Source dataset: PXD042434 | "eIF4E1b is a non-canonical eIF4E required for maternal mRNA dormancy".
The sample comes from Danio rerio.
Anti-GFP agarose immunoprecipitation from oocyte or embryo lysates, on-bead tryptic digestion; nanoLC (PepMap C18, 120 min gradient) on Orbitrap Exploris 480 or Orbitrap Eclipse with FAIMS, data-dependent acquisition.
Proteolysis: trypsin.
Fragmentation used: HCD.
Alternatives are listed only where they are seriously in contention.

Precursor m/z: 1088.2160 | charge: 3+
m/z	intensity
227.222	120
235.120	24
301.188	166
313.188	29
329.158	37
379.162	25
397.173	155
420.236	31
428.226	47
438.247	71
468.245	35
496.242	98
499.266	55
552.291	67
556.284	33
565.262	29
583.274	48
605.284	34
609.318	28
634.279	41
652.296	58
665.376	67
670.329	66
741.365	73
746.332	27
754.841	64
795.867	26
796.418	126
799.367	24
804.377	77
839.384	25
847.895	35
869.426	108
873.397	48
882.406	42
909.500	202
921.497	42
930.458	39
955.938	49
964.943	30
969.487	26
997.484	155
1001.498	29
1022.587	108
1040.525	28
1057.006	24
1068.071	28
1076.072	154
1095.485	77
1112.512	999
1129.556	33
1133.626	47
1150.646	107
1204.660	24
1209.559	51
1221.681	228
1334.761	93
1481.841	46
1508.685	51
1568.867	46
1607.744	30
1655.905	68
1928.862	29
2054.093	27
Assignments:
| m/z | ion |
|---|---|
| 235.120 | HP internal |
| 301.188 | y_3 |
| 313.188 | IAQ internal |
| 329.158 | b_3 |
| 397.173 | DPPS internal |
| 420.236 | y_4-H2O |
| 428.226 | b_4 |
| 438.247 | y_4 |
| 496.242 | PPSDV internal |
| 499.266 | b_5 |
| 552.291 | y_5 |
| 556.284 | b_6 |
| 583.274 | PPSDVS internal |
| 605.284 | b_12(2+) |
| 665.376 | y_6 |
| 670.329 | b_7 |
| 741.365 | b_8 |
| 746.332 | b_15-NH3(2+) |
| 754.841 | b_15(2+) |
| 795.867 | b_16-NH3(2+) |
| 796.418 | y_7 |
| 804.377 | b_16(2+) |
| 839.384 | b_17-NH3(2+) |
| 847.895 | b_17(2+) |
| 869.426 | b_9 |
| 882.406 | b_18-H2O(2+) |
| 909.500 | y_8 |
| 955.938 | b_19-H2O(2+) |
| 964.943 | b_19(2+) |
| 969.487 | a_10 |
| 997.484 | b_10 |
| 1022.587 | y_9 |
| 1057.006 | b_21(2+) |
| 1076.072 | y_20(2+) |
| 1095.485 | b_11-NH3 |
| 1112.512 | b_11 |
| 1133.626 | y_10-NH3 |
| 1150.646 | y_10 |
| 1204.660 | y_11-NH3 |
| 1209.559 | b_12 |
| 1221.681 | y_11 |
| 1334.761 | y_12 |
| 1481.841 | y_13 |
| 1508.685 | b_15 |
| 1568.867 | y_14 |
| 1607.744 | b_16 |
| 1655.905 | y_15 |
| 2054.093 | y_19 |
Best hit: RGDVAGNAQQDPPSDVSSFIAQIIMLNHPGK
Estimated confidence: 99%
Modified residues: none
Monoisotopic mass: 3261.6201 Da
Precursor error: +1.9 ppm
Intensity explained: 87%
Bonds covered: 24 of 30
From protein: Elongation factor 1-alpha (eef1a1l3, Q7ZWA1)